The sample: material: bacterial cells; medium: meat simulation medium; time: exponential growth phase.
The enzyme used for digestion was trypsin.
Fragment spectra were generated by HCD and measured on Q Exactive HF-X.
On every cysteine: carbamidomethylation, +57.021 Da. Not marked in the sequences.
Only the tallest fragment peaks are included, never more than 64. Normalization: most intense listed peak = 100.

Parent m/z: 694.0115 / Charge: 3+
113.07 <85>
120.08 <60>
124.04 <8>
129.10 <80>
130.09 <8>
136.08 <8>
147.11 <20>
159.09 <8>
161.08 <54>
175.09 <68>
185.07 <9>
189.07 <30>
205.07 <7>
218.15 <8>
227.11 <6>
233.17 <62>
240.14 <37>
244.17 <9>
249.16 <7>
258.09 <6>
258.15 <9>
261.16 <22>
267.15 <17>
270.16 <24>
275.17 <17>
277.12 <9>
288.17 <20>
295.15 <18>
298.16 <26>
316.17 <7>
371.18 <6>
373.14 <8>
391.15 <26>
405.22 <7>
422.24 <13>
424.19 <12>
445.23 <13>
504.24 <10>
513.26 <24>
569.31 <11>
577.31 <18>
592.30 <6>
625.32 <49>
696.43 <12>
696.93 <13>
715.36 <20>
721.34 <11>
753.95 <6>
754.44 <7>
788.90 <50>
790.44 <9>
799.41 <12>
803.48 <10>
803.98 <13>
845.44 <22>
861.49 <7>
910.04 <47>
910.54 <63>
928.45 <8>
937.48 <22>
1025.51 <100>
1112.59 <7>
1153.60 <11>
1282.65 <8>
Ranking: {"GM(+15.99)WLFFEKPETEFFGAK": "98%"}
Mods: oxidation on M2 | Elemental formula: C101H138N20O26S | Theoretical neutral mass: 2078.9812 Da | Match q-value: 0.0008 | From protein: Aldehyde-alcohol dehydrogenase (adhE, A0AAW9JXB7) | Protein positions: 564-580 | Organism: Carnobacterium maltaromaticum
Interpreted peaks:
ion	m/z
y1	147.11
y2	218.15
y3	275.17
y4	422.24
y5	569.31
y7	799.41
y8	928.45
y9	1025.51
y9^2	513.26
y10	1153.60
y10^2	577.31
y11	1282.65
y12^2	715.36
y13^2	788.90
y14^2	845.44
b2	205.07
b3	391.15
y1-H2O	129.10
y1-NH3	130.09
y3-NH3	258.15
y4-NH3	405.22
b3-H2O	373.14
int. FFE	424.19
immonium F	120.08
immonium W	159.09